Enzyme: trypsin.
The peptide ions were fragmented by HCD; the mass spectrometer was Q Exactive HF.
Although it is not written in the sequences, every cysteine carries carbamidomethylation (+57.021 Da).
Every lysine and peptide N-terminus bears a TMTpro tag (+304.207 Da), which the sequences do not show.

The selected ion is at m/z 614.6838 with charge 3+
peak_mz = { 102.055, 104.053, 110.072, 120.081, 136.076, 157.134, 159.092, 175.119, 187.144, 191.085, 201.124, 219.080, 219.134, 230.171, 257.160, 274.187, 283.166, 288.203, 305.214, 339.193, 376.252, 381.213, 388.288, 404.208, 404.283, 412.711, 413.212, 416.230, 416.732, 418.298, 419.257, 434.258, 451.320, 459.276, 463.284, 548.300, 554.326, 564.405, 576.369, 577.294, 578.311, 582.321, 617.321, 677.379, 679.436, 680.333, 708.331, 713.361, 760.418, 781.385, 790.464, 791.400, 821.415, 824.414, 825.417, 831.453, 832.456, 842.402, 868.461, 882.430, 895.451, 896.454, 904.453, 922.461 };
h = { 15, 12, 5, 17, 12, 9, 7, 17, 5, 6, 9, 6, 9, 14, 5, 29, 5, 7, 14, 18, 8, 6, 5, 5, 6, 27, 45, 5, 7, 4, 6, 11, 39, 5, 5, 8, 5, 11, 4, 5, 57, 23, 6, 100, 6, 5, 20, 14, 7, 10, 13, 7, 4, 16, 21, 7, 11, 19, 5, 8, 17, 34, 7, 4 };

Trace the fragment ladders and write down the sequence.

The 3+ precursor at m/z 614.6838 corresponds to a neutral mass of 1841.030 Da.

y series (read from the C-terminus; start 19.018, water plus a proton):
y1 451.320: +432.302 = K(+304.21)
y2 564.405: +113.085 = L/I
y3 679.436: +115.031 = D
End of the y ladder to MH+: 1162.60 = a gap, not read here

Stepping through the b ions from the N-terminus, beginning from a proton (1.007):
b1 434.258: +433.251 = E with the terminal +304.21
b2 548.300: +114.042 = N
b3 708.331: +160.031 = C(+57.02)
b4 821.415: +113.084 = L/I
b5 922.461: +101.046 = T

Joining the ladders at b 922.461 and y 679.436: 241.15 = maybe L/I + Q; order not shown

Sequence with mass gaps: ENCLT[gap 241.15]DLK. L stands for leucine or isoleucine, which have the same mass.

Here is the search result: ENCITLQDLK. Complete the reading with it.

LQ weighs 241.143, for the gap of 241.15.
Calculated mass 1841.021 Da; observed 1841.030 Da.

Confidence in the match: 99%
Marked peaks:
mz,ion
102.055,imm(E)
305.214,whole tag
434.258,b1
451.320,y1
548.300,b2
564.405,y2
679.436,y3
680.333,a3
708.331,b3
790.464,y4-NH3
821.415,b4
904.453,b5-H2O
922.461,b5